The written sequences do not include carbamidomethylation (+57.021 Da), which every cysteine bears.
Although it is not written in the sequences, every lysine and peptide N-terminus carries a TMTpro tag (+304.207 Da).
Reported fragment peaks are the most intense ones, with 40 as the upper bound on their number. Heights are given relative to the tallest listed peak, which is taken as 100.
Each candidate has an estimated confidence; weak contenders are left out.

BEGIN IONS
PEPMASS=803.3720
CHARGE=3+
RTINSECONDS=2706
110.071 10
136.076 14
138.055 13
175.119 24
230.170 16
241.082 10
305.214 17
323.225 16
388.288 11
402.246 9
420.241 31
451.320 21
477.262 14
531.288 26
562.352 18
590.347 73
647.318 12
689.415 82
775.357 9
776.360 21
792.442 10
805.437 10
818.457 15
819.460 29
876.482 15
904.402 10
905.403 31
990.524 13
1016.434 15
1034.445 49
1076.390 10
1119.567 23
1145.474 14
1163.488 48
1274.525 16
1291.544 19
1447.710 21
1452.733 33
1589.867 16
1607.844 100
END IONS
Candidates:
1) N(deam)GLVEGNEQEEEEDEQVR (99%)
Formula: C91[13C]7H155N25[15N]2O43 | Theoretical neutral mass: 2407.0948 Da | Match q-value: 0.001 | Protein: N-alpha-acetyltransferase 30 (Naa30, D3ZWS6) | Protein's organism: Rattus norvegicus | Measured neutral mass: 2407.094 Da
Assigned peaks: 175.119 [y1], 305.214 [cleaved tag], 402.246 [y3], 420.241 [b1], 477.262 [b2], 531.288 [y4], 562.352 [a3], 590.347 [b3], 689.415 [b4], 775.357 [y6], 818.457 [b5], 904.402 [y7]

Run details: Origin (species): Rattus norvegicus. The sample: material: hippocampus; time: young adult (8 weeks old at start); tmt mix: ethanol gavage and water gavage rats; fraction: 19. The digesting enzyme was trypsin. Run on Q Exactive HF.